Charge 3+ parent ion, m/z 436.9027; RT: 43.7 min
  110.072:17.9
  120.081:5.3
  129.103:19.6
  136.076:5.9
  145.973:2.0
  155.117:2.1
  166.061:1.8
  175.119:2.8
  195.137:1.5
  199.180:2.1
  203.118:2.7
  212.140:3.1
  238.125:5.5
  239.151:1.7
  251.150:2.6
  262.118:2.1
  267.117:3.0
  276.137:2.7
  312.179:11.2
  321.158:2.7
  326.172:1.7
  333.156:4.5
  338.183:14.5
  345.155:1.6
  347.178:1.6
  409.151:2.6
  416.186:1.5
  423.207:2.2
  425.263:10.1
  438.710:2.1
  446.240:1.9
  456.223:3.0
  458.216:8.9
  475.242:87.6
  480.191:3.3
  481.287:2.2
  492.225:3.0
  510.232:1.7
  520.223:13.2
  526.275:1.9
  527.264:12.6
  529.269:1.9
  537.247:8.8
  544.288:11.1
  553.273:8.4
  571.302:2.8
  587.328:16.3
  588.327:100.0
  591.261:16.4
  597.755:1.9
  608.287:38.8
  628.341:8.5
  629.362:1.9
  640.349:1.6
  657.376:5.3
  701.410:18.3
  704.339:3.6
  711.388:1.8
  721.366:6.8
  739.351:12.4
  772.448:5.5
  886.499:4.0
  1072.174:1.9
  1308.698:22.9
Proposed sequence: KM[Oxidation]FNALIHRY
Estimated confidence: 0.99
Modified residues: oxidation on M2 | Molecular formula: C60H93N17O14S | Mass error: +4.1 ppm | Matched intensity: 74% | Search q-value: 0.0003 | Protein: Microtubule-actin cross-linking factor 1, isoforms 1/2/3/4/5 (MACF1, Q9UPN3) | Species: Homo sapiens | Precursor neutral mass: 1307.686 Da
Marked peaks: {"y2": 338.183, "y3": 475.242, "y3 2+": 238.125, "y4": 588.327, "y5": 701.410, "y6": 772.448, "y7": 886.499, "b2": 276.137, "b3": 423.207, "b4": 537.247, "b5": 608.287, "b6": 721.366, "y2-NH3": 321.158, "y3-NH3": 458.216, "y4-NH3": 571.302, "b2-CH4SO": 212.140, "b4-NH3": 520.223, "b5-CH4SO": 544.288, "b5-NH3": 591.261, "b6-CH4SO": 657.376, "b6-NH3": 704.339, "parent": 1308.698, "IH internal": 251.150, "FN internal": 262.118, "FNA internal": 333.156, "M[Oxidation]FN internal": 409.151, "FNAL internal": 446.240, "M[Oxidation]FNA internal": 480.191, "immonium H": 110.072, "immonium F": 120.081, "immonium Y": 136.076}

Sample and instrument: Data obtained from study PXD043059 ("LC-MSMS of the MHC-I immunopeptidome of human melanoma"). Species sampled: Homo sapiens. Recorded for this sample: extract: MHC class I immunoprecipitated peptides. The peptides were not produced by a protease digestion step. For these measurements the instrument was orbitrap.